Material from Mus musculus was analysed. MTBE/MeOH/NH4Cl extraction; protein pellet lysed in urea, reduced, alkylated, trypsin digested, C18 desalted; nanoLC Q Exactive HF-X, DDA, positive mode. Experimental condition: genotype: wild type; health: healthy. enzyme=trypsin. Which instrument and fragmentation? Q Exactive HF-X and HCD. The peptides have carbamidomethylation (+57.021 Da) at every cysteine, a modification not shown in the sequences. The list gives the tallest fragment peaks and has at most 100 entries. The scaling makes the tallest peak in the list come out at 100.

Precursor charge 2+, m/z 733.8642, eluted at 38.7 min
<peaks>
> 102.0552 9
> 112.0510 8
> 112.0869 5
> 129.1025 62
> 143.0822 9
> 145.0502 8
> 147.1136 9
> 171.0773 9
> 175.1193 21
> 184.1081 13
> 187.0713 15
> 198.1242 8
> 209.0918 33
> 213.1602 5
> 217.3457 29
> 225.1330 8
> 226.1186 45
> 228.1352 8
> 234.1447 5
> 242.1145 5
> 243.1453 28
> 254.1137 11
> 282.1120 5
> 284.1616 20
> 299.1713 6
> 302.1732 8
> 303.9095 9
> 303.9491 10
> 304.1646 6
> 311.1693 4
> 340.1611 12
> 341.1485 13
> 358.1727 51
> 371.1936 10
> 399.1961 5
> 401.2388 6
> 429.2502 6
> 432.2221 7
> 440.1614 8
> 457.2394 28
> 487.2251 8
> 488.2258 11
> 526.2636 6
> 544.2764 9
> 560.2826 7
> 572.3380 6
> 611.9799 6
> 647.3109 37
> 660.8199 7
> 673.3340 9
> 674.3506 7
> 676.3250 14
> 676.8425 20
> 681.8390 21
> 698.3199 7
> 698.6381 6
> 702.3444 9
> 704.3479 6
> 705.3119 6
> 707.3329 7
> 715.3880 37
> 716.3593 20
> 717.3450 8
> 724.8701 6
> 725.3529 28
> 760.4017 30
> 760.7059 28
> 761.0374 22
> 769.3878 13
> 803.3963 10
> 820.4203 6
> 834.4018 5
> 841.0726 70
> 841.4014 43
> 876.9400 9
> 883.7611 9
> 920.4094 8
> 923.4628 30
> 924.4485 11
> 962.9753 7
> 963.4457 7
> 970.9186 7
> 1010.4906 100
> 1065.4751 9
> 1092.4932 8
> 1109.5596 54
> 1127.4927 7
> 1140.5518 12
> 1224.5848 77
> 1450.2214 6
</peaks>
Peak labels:
  102.0552 E immonium
  112.0869 R-17 immonium
  175.1193 y1
  225.1330 b2-18
  226.1186 b2-17
  243.1453 b2
  304.1646 y2
  340.1611 b3-18
  341.1485 b3-17
  358.1727 b3
  432.2221 y3
  457.2394 b4
  526.2636 b5-18
  544.2764 b5
  560.2826 y4
  647.3109 y5
  676.8425 y11(2+)
  707.3329 b6
  724.8701 prec-18(2+)
  725.3529 prec-17(2+)
  760.4017 y6
  803.3963 b7-17
  820.4203 b7
  923.4628 y7
  1010.4906 y8
  1109.5596 y9
  1224.5848 y10
Peptide matches:
- NKDVSYLSQQER (near certain)
Modified residues: none | Monoisotopic mass: 1465.7161 Da | Share of listed intensity explained: 45% | Stretches of unproven order: none